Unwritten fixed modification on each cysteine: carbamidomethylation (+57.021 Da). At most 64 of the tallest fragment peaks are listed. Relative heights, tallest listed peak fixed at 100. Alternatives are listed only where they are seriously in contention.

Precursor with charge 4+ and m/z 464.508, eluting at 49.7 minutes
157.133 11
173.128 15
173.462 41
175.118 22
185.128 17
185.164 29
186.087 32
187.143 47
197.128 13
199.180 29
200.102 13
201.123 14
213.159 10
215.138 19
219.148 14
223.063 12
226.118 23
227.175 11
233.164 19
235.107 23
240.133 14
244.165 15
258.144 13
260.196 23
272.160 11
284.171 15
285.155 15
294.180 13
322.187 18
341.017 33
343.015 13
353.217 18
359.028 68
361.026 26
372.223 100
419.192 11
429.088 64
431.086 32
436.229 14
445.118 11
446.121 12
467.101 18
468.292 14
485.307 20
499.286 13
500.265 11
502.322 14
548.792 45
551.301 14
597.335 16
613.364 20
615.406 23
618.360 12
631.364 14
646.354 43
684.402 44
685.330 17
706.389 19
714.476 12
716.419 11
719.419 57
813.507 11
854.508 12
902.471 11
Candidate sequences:
- KVDVGFLPPDGYVLAHK - 90%
Mods: none
Bond coverage: 7 of 16
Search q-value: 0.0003
Neutral mass: 1854.003 Da
Fragment annotation: y_2 (284.171); y_4 (468.292); y_8 (902.471); y_9²⁺ (500.265); y_10²⁺ (548.792); b_5 (499.286); b_6 (646.354); a_6 (618.360)

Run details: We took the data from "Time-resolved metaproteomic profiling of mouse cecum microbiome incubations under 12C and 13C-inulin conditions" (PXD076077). Protein cleavage by trypsin. The peptide ions were fragmented by HCD; the mass spectrometer was Orbitrap Fusion.